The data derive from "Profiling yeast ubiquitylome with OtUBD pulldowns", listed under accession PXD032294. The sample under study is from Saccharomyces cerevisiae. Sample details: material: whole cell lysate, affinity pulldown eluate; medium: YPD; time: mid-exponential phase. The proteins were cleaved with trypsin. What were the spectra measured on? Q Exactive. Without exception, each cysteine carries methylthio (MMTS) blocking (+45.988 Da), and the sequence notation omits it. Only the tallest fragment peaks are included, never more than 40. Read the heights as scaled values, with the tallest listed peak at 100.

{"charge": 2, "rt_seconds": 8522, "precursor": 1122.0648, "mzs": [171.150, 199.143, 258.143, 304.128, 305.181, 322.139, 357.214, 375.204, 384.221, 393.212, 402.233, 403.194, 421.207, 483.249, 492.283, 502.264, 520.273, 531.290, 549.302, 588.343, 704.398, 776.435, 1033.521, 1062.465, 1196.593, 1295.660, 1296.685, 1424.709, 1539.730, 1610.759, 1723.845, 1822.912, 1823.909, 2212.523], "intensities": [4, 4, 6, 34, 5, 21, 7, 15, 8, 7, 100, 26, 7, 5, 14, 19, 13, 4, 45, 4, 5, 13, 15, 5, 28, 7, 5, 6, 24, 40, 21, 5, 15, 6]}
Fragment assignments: 305.181 -> y3 +GTK, 402.233 -> y4 +P, 549.302 -> y5 +F, 776.435 -> y7 +NI, 1033.521 -> y9 +QE, 1196.593 -> y10 +Y, 1295.660 -> y11 +V, 1424.709 -> y12 +E, 1539.730 -> y13 +D, 1610.759 -> y14 +A, 1723.845 -> y15 +I, 1822.912 -> y16 +V, 322.139 -> b3 +YGT, 421.207 -> b4 +V, 520.273 -> b5 +V, 704.398 -> b7 +IA, 384.221 -> y4-H2O, 531.290 -> y5-H2O, 304.128 -> b3-H2O, 403.194 -> b4-H2O, 502.264 -> b5-H2O, 393.212 -> a4, 492.283 -> a5, 171.150 -> internal VV-CO, 199.143 -> internal VV, 258.143 -> internal GTV, 357.214 -> internal GTVV, 375.204 -> internal NIF
Potential peptides:
  YGTVVIADEVYQENIFPGTK 99%
Elemental formula: C103H155N23O33
Calculated mass: 2242.1158 Da
Protein: Alanine aminotransferase, mitochondrial (ALT1, P52893)
Taxon: Saccharomyces cerevisiae
Order not shown by the fragments: Y1-T3, Q12-E13, N14-I15, G18-K20